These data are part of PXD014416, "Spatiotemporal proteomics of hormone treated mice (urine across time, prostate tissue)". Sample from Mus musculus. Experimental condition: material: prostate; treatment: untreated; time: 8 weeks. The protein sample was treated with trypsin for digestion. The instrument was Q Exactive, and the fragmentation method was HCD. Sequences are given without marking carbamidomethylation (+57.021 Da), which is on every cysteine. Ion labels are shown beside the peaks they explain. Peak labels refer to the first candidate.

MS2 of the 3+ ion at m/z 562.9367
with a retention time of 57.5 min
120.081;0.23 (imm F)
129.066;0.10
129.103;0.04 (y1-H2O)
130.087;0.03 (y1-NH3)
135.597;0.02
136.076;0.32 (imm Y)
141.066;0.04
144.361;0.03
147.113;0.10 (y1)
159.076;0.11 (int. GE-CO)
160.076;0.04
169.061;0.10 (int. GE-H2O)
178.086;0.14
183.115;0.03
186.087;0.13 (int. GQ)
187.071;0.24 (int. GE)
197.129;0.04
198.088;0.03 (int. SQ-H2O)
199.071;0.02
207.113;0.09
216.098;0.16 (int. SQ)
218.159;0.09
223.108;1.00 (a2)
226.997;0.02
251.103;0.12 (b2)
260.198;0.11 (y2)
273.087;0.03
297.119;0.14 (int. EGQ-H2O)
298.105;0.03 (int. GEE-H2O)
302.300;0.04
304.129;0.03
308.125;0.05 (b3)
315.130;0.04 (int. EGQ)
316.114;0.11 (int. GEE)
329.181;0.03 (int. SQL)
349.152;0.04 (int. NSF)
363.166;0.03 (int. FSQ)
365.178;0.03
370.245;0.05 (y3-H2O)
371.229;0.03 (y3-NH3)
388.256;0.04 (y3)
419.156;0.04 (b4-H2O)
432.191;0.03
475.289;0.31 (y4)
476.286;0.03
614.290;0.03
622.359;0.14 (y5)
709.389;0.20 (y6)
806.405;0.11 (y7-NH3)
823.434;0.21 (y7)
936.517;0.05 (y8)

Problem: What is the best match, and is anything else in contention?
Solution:
1) SYGEEGQLNSFSQLK - 0.99

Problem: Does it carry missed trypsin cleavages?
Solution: No missed cleavages.

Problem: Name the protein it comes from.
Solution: Svs2 protein (Semg1, Q3B802), residues 220 to 234; number of other genes with the same peptide: 1.